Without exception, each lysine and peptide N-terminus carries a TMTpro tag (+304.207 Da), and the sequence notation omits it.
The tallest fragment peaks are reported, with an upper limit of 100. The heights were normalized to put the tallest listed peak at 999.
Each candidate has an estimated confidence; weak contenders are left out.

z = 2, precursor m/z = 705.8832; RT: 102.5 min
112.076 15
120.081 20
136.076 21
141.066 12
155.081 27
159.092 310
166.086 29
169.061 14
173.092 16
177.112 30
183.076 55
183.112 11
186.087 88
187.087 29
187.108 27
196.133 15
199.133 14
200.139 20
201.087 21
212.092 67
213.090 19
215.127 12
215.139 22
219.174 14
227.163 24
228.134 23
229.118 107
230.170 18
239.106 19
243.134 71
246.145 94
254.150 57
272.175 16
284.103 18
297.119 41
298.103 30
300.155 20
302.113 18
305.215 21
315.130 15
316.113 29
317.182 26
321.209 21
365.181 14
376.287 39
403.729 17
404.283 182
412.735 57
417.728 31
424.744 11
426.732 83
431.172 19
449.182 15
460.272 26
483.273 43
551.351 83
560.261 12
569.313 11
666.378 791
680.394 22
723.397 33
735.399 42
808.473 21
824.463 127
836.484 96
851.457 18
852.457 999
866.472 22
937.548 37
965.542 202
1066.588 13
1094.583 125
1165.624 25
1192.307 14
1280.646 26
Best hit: VFDWIEANL
Est. probability: 99%
Elemental formula: C61[13C]7H100N12[15N]2O18; Precursor error: +0.2 ppm; Explained intensity: 75%; Species: Homo sapiens; Observed mass: 1409.752 Da; Cleavage: one end was not made by the enzyme; Residues the ladder does not order: N8-L9
Identified fragments: y2 = 246.145, y3 = 317.182, b1 = 404.283, b2 = 551.351, b3 = 666.378, b4 = 852.457, b5 = 965.542, b6 = 1094.583, b7 = 1165.624, y2-H2O = 228.134, y2-NH3 = 229.118, y3-NH3 = 300.155, a1 = 376.287, a4 = 824.463, a5 = 937.548, a6 = 1066.588, internal EA-CO = 173.092, internal EA-H2O = 183.076, internal AN = 186.087, internal EA = 201.087, internal IE-CO = 215.139, internal IE = 243.134, internal EAN-H2O = 297.119, internal DW = 302.113, internal EAN = 315.130, internal FDW = 449.182, imm(F) = 120.081, imm(W) = 159.092, tag ion = 305.215

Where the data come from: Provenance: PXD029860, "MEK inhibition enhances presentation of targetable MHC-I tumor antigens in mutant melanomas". Sample origin: Homo sapiens. Recorded for this sample: strain: IPC-298; material: melanoma cells. Proteins were proteolysed with trypsin. The spectra come from Orbitrap Exploris 480, and fragmentation was by HCD.